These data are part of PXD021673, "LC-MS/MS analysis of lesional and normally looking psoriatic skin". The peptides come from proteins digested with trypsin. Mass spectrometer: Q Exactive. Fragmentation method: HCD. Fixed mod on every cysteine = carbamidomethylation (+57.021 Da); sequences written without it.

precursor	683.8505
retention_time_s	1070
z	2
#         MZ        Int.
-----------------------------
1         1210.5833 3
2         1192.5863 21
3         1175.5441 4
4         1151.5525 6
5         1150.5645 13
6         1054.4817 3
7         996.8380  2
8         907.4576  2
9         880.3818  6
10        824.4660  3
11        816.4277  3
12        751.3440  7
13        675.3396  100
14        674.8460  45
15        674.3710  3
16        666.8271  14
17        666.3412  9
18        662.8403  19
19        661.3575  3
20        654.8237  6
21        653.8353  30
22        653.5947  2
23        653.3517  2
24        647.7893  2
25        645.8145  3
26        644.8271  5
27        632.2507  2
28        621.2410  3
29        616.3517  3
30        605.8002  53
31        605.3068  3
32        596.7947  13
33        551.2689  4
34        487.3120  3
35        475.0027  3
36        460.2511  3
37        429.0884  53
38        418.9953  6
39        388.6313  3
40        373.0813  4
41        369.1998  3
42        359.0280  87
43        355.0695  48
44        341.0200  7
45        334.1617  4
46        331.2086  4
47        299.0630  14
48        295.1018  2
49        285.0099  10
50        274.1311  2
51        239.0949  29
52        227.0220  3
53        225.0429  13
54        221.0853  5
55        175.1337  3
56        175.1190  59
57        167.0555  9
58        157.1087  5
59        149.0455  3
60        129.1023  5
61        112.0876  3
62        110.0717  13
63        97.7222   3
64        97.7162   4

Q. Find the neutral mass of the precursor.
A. (m/z − 1.00728) × 2 = 1365.686 Da.

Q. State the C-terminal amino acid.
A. Arginine (R)

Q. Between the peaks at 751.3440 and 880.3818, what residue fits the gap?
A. Peak-to-peak difference 129.0378; matches glutamate (E), residue mass 129.0426.

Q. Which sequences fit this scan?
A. RQHEAEEGVRR [90%]

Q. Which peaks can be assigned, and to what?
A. 110.0717: Imm-H; 112.0876: Imm-R-NH3; 157.1087: y1-H2O; 175.1190: y1; 487.3120: y4; 551.2689: b4; 596.7947: b10²⁺; 605.8002: y10²⁺; 616.3517: y5; 674.8460: precursor-H2O²⁺; 675.3396: precursor-NH3²⁺; 751.3440: b6; 816.4277: y7; 880.3818: b7; 1175.5441: b10-NH3; 1192.5863: b10; 1210.5833: y10

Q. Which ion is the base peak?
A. Peak at m/z 675.3396, assigned precursor-NH3²⁺: the whole peptide after loss of ammonia.

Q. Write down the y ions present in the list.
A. y1, y4, y5, y7 and y10.

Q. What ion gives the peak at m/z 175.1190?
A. m/z 175.1190 is assigned as y1, that is, the last residue (R), charge 1+.